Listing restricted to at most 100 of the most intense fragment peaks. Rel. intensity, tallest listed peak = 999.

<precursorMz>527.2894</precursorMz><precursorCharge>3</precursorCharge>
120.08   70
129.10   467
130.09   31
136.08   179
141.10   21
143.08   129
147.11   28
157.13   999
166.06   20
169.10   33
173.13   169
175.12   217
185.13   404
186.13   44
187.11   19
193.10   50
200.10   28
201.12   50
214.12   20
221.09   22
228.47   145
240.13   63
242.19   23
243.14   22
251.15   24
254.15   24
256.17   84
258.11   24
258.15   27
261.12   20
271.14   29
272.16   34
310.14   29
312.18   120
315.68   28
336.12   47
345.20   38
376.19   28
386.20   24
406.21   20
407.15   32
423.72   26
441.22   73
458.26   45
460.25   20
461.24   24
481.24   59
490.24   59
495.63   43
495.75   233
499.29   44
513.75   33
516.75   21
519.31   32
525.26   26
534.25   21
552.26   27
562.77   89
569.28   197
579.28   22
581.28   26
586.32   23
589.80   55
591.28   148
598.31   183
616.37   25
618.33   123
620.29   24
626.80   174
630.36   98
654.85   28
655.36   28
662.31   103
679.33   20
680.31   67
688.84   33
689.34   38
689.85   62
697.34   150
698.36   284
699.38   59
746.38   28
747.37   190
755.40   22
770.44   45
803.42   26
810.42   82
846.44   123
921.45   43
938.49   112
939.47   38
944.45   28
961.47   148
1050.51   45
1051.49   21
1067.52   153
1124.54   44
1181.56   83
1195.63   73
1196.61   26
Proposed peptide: ALSIKEQLQQEHR
Conf.: 99%
Calculated monoisotopic mass: 1578.8478 Da
Error: -0.9 ppm
Bond coverage: 11 of 12
Source protein: Max dimerization protein 4 (MXD4, Q14582)
Protein positions: 112-124
Species: Homo sapiens
Order not shown by the fragments: A1-L2
Assigned peaks:
175.12,y1
312.18,y2
441.22,y3
569.28,y4
697.34,y5
810.42,y6
938.49,y7
1067.52,y8
1195.63,y9
598.31,y9 2+
654.85,y10 2+
698.36,y11 2+
185.13,b2
272.16,b3
770.44,b7
552.26,y4-NH3
679.33,y5-H2O
680.31,y5-NH3
921.45,y7-NH3
461.24,y7-NH3 2+
1050.51,y8-NH3
525.26,y8-H2O 2+
589.80,y9-NH3 2+
689.85,y11-NH3 2+
254.15,b3-H2O
157.13,a2
173.13,int LS-CO
201.12,int LS
240.13,int KE-H2O
242.19,int IK
258.15,int KE
386.20,int KEQ
458.26,int SIKE
499.29,int IKEQ
186.13,b2 isotope
Another precursor seems to contribute: ALAAAGYDVEKNNSR, 3+, precursor 526.93. Ions: b3 256.17, y3 376.19, y4 490.24, y5 618.33, y6 747.37, y7 846.44, b10 961.47, y9 1124.54, y10 1181.56

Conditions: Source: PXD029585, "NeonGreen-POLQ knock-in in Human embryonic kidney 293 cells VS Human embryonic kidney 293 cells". The sample was taken from Homo sapiens. The sample: strain: HEK-293T; material: nuclear extract; extract: mNeonGreen-Trap immunoprecipitation. Protein digestion was performed with trypsin. Recorded with HCD fragmentation (instrument: Orbitrap Exploris 480).